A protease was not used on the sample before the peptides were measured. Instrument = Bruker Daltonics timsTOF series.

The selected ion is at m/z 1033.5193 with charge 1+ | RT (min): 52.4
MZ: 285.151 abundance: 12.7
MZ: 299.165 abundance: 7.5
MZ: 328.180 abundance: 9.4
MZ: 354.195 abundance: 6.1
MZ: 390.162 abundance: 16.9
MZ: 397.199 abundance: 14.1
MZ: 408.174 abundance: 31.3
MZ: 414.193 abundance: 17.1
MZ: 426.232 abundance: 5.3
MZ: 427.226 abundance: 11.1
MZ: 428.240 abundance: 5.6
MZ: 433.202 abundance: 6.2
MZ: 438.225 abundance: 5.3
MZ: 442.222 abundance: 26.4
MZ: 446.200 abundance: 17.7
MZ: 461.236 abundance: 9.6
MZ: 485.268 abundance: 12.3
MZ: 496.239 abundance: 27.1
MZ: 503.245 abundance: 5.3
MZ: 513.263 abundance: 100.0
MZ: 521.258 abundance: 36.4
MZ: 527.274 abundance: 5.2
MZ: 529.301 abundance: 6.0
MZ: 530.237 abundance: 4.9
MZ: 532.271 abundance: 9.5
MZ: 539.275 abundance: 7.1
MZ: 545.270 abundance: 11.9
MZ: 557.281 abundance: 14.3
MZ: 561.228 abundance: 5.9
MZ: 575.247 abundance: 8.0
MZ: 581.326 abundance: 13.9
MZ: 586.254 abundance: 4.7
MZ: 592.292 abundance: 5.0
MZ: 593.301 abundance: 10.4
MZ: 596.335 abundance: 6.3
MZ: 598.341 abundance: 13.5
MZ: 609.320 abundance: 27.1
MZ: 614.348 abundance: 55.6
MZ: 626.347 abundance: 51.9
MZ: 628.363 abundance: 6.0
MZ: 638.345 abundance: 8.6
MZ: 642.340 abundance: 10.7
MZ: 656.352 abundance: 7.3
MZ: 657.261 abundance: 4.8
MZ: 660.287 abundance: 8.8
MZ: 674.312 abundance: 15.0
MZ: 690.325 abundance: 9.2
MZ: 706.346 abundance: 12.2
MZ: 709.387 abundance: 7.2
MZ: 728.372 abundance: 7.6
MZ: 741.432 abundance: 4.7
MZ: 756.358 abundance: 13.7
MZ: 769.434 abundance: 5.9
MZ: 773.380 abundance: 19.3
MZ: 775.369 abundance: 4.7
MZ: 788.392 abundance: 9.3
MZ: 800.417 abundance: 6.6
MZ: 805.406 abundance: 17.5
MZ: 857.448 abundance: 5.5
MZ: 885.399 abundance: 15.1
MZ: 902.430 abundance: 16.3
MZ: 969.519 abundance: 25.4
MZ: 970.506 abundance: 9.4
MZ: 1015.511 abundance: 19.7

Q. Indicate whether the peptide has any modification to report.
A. Yes, record oxidation on M7.

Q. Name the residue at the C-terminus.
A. Leucine or isoleucine [L/I].

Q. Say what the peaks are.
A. 408.17 [y3 +M[Oxidation]EL], 521.26 [y4 +I], 592.29 [y5 +A], 706.35 [y6 +N], 805.41 [y7 +V], 328.18 [b3 +DIV], 442.22 [b4 +N], 513.26 [b5 +A], 626.35 [b6 +I], 773.38 [b7 +M[Oxidation]], 902.43 [b8 +E], 390.16 [y3-H2O], 503.25 [y4-H2O], 642.34 [y6-CH4SO], 788.39 [y7-NH3], 496.24 [b5-NH3], 609.32 [b6-NH3], 709.39 [b7-CH4SO], 756.36 [b7-NH3], 885.40 [b8-NH3], 485.27 [a5], 969.52 [p-CH4SO], 1015.51 [p-H2O], 285.15 [VNA internal], 299.17 [NAI internal], 446.20 [NAIM[Oxidation] internal], 970.51 [p-CH4SO isotope]

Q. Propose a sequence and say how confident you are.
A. DIVNAIM[Oxidation]EL
P(correct): 0.99
Other candidates: nothing close

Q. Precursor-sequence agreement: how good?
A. The m/z should be 1033.5234 in theory, so the error is -4.0 ppm.

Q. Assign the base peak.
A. What appears at m/z 513.263 is b5, namely the first 5 residues (DIVNA), charge 1+.